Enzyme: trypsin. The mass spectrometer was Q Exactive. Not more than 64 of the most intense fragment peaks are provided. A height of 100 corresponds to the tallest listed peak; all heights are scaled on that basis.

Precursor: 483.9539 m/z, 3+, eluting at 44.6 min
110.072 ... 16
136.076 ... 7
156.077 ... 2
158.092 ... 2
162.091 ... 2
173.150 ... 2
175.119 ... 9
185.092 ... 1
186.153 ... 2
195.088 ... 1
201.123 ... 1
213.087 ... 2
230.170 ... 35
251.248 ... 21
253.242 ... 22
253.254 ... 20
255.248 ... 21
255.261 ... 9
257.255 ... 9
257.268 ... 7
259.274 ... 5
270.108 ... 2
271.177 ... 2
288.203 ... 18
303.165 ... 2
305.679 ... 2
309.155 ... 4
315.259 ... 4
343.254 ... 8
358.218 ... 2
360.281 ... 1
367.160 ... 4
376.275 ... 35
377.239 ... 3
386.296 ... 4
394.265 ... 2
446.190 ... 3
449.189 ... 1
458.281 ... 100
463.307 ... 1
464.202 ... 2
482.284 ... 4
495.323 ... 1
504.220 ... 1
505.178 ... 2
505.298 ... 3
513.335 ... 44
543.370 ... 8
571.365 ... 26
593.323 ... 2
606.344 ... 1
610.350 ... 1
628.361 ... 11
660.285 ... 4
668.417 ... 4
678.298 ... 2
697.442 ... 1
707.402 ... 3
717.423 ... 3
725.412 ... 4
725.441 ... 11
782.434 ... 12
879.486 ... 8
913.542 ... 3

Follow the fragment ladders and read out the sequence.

The precursor sits at m/z 483.9539 with charge 3+, so the neutral mass is 1448.840 Da.

Here is the y series, read from the C-terminus and starting from water plus a proton (19.018):
y1 376.275: +357.257 = K(+229.16)
y2 513.335: +137.060 = H
y3 628.361: +115.026 = D
y4 725.412: +97.051 = P
y5 782.434: +57.022 = G
y6 879.486: +97.052 = P
From the last y ion to the intact peptide (MH+): 570.36 = a gap, not read here

b ions: N-terminus first, starting mass one proton (1.007):
b1 343.254: +342.247 = L/I with the terminal +229.16
b2 458.281: +115.027 = D
b3 571.365: +113.084 = L/I
b4 668.417: +97.052 = P
b5 725.441: +57.024 = G

The spectrum matches [TMT6plex]-LDIPGPDHK[TMT6plex], whose calculated mass is 1448.839 Da. These steps cannot tell L from I.

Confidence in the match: 0.99
Annotation: y1 = 376.275, y2 = 513.335, y3 = 628.361, y4 = 725.412, y5 = 782.434, y6 = 879.486, b1 = 343.254, b2 = 458.281, b3 = 571.365, b4 = 668.417, b5 = 725.441, y2-H2O = 495.323, y3-H2O = 610.350, y3-H2O++ = 305.679, y4-H2O = 707.402, a1 = 315.259, a3 = 543.370, a5 = 697.442, int(PD-CO) = 185.092, int(PD) = 213.087, int(GPD) = 270.108, int(PGPD) = 367.160, int(PGPDH) = 504.220, imm H = 110.072, cleaved tag = 230.170